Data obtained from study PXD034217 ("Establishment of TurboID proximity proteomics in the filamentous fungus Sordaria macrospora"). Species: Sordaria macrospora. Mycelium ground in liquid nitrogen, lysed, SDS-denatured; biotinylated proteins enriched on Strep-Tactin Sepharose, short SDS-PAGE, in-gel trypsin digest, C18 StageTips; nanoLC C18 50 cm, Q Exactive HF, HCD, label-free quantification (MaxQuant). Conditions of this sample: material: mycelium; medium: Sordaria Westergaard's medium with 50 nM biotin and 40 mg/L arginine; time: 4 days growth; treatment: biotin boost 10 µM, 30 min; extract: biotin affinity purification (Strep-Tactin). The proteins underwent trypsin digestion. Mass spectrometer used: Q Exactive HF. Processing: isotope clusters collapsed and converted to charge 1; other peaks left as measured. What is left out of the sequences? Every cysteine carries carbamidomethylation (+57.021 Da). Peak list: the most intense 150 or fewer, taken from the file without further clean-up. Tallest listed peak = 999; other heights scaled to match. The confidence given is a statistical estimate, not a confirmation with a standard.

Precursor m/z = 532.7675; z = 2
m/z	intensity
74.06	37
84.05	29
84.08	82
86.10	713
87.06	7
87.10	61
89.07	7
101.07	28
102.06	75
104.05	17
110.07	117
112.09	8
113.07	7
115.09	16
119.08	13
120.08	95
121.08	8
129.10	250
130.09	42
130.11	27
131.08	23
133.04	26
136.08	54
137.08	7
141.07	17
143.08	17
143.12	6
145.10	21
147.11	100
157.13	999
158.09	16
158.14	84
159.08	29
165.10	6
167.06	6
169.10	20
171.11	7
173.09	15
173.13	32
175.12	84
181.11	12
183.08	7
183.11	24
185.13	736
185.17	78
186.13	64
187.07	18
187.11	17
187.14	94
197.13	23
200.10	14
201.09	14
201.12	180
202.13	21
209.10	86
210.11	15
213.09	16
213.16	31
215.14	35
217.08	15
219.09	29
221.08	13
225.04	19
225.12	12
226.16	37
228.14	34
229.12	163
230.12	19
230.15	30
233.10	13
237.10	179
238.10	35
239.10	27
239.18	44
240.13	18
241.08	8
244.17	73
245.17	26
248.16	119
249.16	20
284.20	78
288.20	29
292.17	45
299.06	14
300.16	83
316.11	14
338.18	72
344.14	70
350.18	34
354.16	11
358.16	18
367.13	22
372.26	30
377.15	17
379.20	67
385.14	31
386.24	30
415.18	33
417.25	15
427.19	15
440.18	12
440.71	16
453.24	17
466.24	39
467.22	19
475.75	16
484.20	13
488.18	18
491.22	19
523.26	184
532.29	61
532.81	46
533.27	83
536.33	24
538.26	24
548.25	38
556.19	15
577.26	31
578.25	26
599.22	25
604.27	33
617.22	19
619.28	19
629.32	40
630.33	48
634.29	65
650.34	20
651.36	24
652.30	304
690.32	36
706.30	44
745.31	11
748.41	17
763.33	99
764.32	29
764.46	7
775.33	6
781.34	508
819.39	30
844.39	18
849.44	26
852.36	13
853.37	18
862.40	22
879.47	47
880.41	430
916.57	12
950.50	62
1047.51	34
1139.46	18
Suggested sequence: ALVEEGSMTK
Posterior probability: 99%
PTMs: none
Chemical formula: C44H77N11O17S
Theoretical neutral mass: 1063.5220 Da
Intensity explained: 65%
Bonds covered: 8 of 9
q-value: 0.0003
Neutral mass: 1063.520 Da
Order not shown by the fragments: A1-L2
Fragment matches:
147.11 y1+
248.16 y2+
379.20 y3+
466.24 y4+
523.26 y5+
652.30 y6+
781.34 y7+
880.41 y8+
440.71 y8++
185.13 b2+
284.20 b3+
129.10 y1-H2O+
130.09 y1-NH3+
230.15 y2-H2O+
634.29 y6-H2O+
763.33 y7-H2O+
764.32 y7-NH3+
862.40 y8-H2O+
157.13 a2+
159.08 int. EG-CO
185.17 int. LV-CO
187.07 int. EG
201.12 int. VE-CO
213.16 int. LV
229.12 int. VE
233.10 int. MT
316.11 int. EEG
358.16 int. VEE
377.15 int. GSMT
415.18 int. VEEG
74.06 immonium T
84.05 immonium E-H2O
84.08 immonium K-NH3
86.10 immonium L/I
102.06 immonium E
104.05 immonium M
87.10 immonium L/I 13C
130.11 y1-H2O+ 13C
158.14 a2+ 13C
186.13 b2+ 13C
202.13 int. VE-CO 13C
230.12 int. VE 13C
249.16 y2+ 13C